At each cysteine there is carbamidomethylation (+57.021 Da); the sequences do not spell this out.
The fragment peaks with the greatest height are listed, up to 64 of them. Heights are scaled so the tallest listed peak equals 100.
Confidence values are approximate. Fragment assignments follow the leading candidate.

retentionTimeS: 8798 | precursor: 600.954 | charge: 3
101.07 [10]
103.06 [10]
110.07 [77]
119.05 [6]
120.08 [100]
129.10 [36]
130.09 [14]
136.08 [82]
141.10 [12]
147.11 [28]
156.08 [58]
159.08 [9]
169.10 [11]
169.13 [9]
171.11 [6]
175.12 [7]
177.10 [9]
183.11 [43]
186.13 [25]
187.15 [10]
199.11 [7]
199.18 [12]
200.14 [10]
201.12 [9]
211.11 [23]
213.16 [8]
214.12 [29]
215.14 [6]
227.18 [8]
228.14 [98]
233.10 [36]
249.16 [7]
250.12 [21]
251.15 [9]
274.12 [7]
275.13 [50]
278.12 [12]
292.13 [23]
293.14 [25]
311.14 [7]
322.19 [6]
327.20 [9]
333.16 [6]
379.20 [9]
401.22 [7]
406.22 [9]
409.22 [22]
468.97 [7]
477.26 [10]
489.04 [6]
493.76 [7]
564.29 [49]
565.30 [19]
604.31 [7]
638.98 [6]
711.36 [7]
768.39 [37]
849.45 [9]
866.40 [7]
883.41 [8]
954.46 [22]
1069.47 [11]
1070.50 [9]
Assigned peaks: 156.08 y1 +H, 293.14 y2 +H, 406.22 y3 +L, 477.26 y4 +A, 564.29 y5 +S, 711.36 y6 +F, 768.39 y7 +G, 883.41 y8 +D, 954.46 y9 +A, 1069.47 y10 +D, 228.14 b2 +LN, 327.20 b3 +V, 604.31 b5 +NY, 275.13 y2-H2O, 211.11 b2-NH3, 200.14 a2, 159.08 int SA, 186.13 int NV-CO, 214.12 int NV, 250.12 int NY-CO, 251.15 int LH, 278.12 int NY, 292.13 int YQ, 409.22 int SALH, 101.07 Q immonium, 110.07 H immonium, 120.08 F immonium, 136.08 Y immonium
Leading candidate: LNVNYQDADGFSALHH, 99%
Theoretical neutral mass: 1799.8227 Da
Matched intensity: 68%
Backbone bonds with an ion: 13 of 15
Source protein: Caskin-2 (CASKIN2, Q8WXE0)
Residues: 40-55
Measured neutral mass: 1799.840 Da

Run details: Sample organism: Homo sapiens. Conditions of this sample: material: cell line. These are HCD spectra.